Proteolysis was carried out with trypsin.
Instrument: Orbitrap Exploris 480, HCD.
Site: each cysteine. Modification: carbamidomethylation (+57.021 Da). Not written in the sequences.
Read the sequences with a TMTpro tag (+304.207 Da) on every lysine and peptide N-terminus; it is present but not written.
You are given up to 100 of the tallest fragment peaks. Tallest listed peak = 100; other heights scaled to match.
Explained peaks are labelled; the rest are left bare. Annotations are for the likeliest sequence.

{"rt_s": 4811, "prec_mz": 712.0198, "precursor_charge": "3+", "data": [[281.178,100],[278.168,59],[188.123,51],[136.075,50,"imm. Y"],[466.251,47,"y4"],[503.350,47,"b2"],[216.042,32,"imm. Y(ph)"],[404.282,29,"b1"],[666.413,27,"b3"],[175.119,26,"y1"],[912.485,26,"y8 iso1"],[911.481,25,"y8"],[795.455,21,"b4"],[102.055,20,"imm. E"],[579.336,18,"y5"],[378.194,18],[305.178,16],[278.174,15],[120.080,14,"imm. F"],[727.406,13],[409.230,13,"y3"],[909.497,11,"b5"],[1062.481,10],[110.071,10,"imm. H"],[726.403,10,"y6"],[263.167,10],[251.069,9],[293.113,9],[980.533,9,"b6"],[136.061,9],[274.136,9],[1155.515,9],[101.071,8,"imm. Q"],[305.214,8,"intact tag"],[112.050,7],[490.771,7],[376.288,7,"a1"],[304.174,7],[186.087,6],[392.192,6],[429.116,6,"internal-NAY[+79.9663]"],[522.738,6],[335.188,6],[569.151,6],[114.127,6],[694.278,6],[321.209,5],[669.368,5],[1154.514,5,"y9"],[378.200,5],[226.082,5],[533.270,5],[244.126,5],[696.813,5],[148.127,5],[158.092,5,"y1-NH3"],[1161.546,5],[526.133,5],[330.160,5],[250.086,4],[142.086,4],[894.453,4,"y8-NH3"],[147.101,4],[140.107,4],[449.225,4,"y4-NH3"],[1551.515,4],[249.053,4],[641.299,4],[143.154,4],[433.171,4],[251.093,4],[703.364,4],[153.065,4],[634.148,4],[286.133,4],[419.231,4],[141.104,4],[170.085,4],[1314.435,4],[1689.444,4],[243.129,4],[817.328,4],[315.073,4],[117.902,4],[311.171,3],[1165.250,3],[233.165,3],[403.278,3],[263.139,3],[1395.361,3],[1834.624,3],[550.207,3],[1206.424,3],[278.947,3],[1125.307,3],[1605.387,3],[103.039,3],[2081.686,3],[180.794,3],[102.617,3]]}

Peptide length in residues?
Length: 15 residues.

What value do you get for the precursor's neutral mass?
The value is 2133.038 Da, the product of (m/z − 1.00728) and 3.

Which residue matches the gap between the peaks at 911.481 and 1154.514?
Gap 243.033: tyrosine (Y) with phosphorylation, residue mass 243.030.

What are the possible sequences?
VVYENAY[+79.9663]GQFIGPHR
ID confidence: 0.99
Runners-up: none